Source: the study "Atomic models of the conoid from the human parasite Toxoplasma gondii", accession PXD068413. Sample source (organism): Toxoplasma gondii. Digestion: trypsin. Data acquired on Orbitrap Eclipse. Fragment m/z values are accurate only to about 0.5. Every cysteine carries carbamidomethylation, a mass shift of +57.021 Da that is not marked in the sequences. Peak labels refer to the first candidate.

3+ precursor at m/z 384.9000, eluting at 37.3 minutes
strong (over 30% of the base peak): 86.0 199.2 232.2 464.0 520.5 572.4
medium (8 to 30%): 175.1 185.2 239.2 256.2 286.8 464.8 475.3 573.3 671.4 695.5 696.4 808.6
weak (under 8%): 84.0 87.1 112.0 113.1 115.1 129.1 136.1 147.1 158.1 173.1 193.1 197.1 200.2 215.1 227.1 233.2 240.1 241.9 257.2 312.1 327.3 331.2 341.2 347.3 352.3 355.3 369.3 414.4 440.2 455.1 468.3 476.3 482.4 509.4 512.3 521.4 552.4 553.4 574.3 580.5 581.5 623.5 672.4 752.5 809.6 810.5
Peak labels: 86.0: immonium L/I; 175.1: y1; 199.2: a2; 227.1: b2; 232.2: y2; 286.8: y6++; 347.3: y3; 414.4: y8++; 464.0: y9++; 475.3: y5; 476.3: y5 isotope; 482.4: b4; 520.5: y10++; 572.4: y6; 573.3: y6 isotope; 671.4: y7; 672.4: y7 isotope
Proposed peptide: LIVRVPGADGR (0.99)
Monoisotopic mass: 1151.6775 Da
Intensity explained: 63%
Backbone bonds with an ion: 9 of 10
Protein match: SAG-related sequence SRS34A (SRS34A, A0A125YIJ3)
Stretches of unproven order: G7-A8